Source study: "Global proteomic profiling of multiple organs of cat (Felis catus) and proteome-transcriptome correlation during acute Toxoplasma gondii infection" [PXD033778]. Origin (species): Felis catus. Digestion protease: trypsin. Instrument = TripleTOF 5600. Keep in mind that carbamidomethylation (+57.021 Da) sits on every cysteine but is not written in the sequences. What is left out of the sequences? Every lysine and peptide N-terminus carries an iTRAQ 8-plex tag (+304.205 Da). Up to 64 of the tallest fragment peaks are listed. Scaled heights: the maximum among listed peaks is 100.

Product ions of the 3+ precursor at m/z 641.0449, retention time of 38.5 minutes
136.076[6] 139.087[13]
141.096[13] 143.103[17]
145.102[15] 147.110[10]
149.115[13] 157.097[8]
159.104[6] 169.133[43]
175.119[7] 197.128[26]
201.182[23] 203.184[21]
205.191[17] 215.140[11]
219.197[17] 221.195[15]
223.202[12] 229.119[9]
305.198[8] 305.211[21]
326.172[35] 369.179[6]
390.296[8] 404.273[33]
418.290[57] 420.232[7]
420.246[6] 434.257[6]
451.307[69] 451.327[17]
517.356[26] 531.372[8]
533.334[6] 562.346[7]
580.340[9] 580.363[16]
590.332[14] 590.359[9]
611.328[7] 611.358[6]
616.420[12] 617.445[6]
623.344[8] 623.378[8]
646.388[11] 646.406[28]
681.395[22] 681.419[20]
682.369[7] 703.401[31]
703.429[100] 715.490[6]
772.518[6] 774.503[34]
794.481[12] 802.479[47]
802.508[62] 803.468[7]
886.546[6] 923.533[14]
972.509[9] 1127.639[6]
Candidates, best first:
* IIDGVPVEITEK (confidence 90%)
Molecular formula: C73[13C]14H149N19[15N]2O26; Matched intensity: 37%; Bond coverage: 9 of 11; Protein's organism: Felis catus; Neutral mass: 1920.113 Da; Order not fixed by the main ion series: P6-V7, E11-K12
Labelled peaks: 305.211 [whole tag], 326.172 [int. PVE], 369.179 [int. DGVP], 390.296 [a1], 418.290 [b1], 531.372 [b2], 562.346 [y2-H2O], 580.363 [y2], 646.406 [b3], 681.419 [y3], 703.429 [b4], 774.503 [a5], 794.481 [y4], 802.508 [b5], 923.533 [y5]